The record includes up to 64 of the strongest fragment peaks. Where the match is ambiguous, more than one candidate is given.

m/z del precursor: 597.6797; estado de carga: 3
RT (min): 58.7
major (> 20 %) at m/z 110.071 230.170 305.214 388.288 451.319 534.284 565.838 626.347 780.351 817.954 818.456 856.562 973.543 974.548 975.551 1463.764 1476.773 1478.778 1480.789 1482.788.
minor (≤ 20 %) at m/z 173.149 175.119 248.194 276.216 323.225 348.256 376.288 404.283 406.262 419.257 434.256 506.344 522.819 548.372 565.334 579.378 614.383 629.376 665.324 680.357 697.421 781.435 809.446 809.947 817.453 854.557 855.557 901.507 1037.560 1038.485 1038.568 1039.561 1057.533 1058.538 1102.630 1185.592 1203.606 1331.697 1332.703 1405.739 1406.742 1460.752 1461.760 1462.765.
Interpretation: (tmtpro)-NDMDK(tmtpro)QK(tmtpro) (90%)
Modified residues: a TMTpro tag on the N-terminus, a TMTpro tag on K5 and a TMTpro tag on K7; Elemental formula: C58[13C]21H134N14[15N]6O23S; Calculated mass: 1790.0178 Da; Intensity explained: 16%; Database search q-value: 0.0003; Protein match: Tripeptidyl-peptidase 2 (TPP2, P29144); Residues whose order the peaks leave open: none
Matched peaks: [(305.214, "whole tag"), (419.257, "b1"), (451.319, "y1"), (506.344, "y3^2"), (534.284, "b2"), (579.378, "y2"), (629.376, "y5^2"), (665.324, "b3"), (780.351, "b4")]

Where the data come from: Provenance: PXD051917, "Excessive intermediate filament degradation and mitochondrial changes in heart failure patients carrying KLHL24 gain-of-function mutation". The sample was taken from Homo sapiens. Enzyme used for proteolysis: trypsin. Which instrument and fragmentation? Orbitrap Exploris 480 and HCD.